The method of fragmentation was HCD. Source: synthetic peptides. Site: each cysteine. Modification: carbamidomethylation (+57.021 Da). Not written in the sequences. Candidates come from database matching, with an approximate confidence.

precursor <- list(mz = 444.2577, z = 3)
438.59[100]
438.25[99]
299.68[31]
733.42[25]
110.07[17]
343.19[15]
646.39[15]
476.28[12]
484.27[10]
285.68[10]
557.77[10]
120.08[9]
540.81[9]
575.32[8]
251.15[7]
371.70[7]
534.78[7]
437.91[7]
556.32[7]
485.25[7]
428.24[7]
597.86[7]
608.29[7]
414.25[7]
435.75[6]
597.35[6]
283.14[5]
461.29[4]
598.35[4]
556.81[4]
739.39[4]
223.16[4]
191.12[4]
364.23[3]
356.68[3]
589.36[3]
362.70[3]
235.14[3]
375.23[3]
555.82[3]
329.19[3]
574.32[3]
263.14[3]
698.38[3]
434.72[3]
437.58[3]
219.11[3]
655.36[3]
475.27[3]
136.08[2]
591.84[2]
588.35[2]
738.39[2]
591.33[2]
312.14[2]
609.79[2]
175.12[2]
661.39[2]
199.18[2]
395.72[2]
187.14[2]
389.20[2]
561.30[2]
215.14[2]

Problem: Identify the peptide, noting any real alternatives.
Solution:
- HLLPHSGITSLR: high, 99%

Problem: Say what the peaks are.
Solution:
* 175.12 = y_1
* 375.23 = y_3
* 476.28 = y_4
* 589.36 = y_5
* 646.39 = y_6
* 733.42 = y_7
* 435.75 = y_8²⁺
* 484.27 = y_9²⁺
* 540.81 = y_10²⁺
* 597.35 = y_11²⁺
* 251.15 = b_2
* 364.23 = b_3
* 461.29 = b_4
* 598.35 = b_5
* 299.68 = b_5²⁺
* 343.19 = b_6²⁺
* 371.70 = b_7²⁺
* 428.24 = b_8²⁺
* 475.27 = y_9-H2O²⁺
* 588.35 = y_11-H2O²⁺
* 362.70 = b_7-H2O²⁺
* 223.16 = a_2
* 438.25 = p-H2O³⁺
* 187.14 = IT-CO internal
* 215.14 = IT internal
* 110.07 = H immonium
* 438.59 = p-H2O³⁺ M+1
* 597.86 = y_11²⁺ M+1

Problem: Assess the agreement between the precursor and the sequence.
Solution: We calculate m/z 444.2578, so the error is -0.3 ppm.

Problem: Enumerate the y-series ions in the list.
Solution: y1, y3, y4, y5, y6, y7, y8, y9, y10 and y11.

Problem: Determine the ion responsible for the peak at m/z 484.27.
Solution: The peak at m/z 484.27 is y_9²⁺: the last 9 residues (PHSGITSLR), charge 2+.